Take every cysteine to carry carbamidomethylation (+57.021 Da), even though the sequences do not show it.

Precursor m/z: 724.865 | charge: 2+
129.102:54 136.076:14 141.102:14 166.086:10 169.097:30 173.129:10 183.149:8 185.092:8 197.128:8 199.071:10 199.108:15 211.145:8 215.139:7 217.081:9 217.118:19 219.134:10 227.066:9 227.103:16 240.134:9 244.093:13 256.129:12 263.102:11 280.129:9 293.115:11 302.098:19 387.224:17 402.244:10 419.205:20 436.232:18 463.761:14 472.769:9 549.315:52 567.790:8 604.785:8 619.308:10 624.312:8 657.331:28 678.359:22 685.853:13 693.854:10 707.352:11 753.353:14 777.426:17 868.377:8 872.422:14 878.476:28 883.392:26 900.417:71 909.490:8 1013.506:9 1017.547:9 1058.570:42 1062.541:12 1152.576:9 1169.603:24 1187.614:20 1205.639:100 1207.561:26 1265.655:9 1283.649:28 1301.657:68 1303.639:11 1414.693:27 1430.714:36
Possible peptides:
1. QDGNRTVEIRNF (prob. 99%)
Modified residues: none | Chemical formula: C60H97N21O21 | Theoretical neutral mass: 1447.7168 Da | Intensity explained: 42% | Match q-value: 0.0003 | Taxon: Caenorhabditis elegans | Precursor neutral mass: 1447.715 Da
Fragment annotation: y10 1205.639 | b8 900.417 | y4 549.315 | b11 1283.649 | y7 878.476 | b8-NH3 883.392 | b10 1169.603 | y5 678.359 | y3-NH3 419.205 | y3 436.232 | y6 777.426 | a8 872.422 | b2 244.093 | y11-NH3 1303.639 | y2-NH3 263.102 | y1 166.086 | y8-NH3 1017.547 | b2-NH3 227.066 | b9 1013.506 | y2 280.129 | b10-NH3 1152.576

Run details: Origin (species): Caenorhabditis elegans. The sample: strain: syp-4::ha(ie29); gfp::cosa-1(meIs8); genotype: HA-tagged SYP-4, GFP-tagged COSA-1; material: meiotic nuclei from germline; time: young adult (48 hours after L1); medium: peptone-enriched nematode growth medium with E. coli OP50; treatment: bait: anti-HA antibody (SYP-4::HA); extract: anti-HA immunoprecipitation, in-gel digestion. Proteins were subjected to digestion with chymotrypsin.